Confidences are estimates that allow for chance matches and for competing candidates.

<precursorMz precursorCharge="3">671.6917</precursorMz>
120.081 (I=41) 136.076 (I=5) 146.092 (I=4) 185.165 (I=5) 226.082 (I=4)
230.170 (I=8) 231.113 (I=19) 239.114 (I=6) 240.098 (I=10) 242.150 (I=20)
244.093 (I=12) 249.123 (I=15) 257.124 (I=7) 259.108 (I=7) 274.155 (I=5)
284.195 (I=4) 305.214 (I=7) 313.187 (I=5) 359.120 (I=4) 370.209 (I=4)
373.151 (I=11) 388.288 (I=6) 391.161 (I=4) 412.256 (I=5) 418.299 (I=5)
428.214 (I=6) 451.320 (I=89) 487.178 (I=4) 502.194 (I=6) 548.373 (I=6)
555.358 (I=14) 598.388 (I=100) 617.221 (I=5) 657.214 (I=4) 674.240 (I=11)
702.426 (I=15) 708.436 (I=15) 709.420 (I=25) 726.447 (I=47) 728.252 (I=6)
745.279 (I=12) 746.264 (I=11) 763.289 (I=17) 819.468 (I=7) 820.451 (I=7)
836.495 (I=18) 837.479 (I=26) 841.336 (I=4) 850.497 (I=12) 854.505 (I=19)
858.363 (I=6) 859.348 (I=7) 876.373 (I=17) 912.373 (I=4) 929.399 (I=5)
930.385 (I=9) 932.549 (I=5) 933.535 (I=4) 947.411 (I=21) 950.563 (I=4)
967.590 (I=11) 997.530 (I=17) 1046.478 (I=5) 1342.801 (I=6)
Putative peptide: EFNEDGALAVLQQFK(+304.21) (0.99)
Calculated mass: 2012.0539 Da | Mass error: -0.3 ppm | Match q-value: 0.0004 | Residues the ladder does not order: E1-N3, E4-A7
Ion assignments: y2+ = 598.388, y1+ = 451.320, y3+ = 726.447, F immonium = 120.081, y4-NH3+ = 837.479, y3-NH3+ = 709.420, b9+ = 947.411, int(LQ) = 242.150, y4+ = 854.505, y4-H2O+ = 836.495, b7+ = 763.289, b8+ = 876.373, y3-H2O+ = 708.436, a2+ = 249.123, int(NE) = 244.093, b7-H2O+ = 745.279, y5+ = 967.590, b3-H2O+ = 373.151, b7-NH3+ = 746.264, b6-H2O+ = 674.240, b9-NH3+ = 930.385, b2-H2O+ = 259.108, b8-NH3+ = 859.348, int(QQ) = 257.124, whole tag = 305.214, b8-H2O+ = 858.363, b4-H2O+ = 502.194, b5-H2O+ = 617.221, b10+ = 1046.478, int(AVLQ) = 412.256, b9-H2O+ = 929.399, int(GALA) = 313.187, b3+ = 391.161, int(LQQ) = 370.209, int(NE-H2O) = 226.082, int(LAV) = 284.195, y5-NH3+ = 950.563, int(NED) = 359.120

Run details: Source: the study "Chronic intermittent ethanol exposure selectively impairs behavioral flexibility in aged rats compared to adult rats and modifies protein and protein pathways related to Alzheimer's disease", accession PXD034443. The sample was taken from Rattus norvegicus. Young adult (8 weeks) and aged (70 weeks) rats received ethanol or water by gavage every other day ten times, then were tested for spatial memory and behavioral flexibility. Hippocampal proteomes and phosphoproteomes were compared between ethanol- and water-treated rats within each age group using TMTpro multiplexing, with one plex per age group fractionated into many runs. Experimental condition: material: hippocampus; time: young adult (8 weeks old at start); tmt mix: ethanol gavage and water gavage rats; fraction: 22. The protein sample was treated with trypsin for digestion. What were the spectra measured on? Q Exactive HF.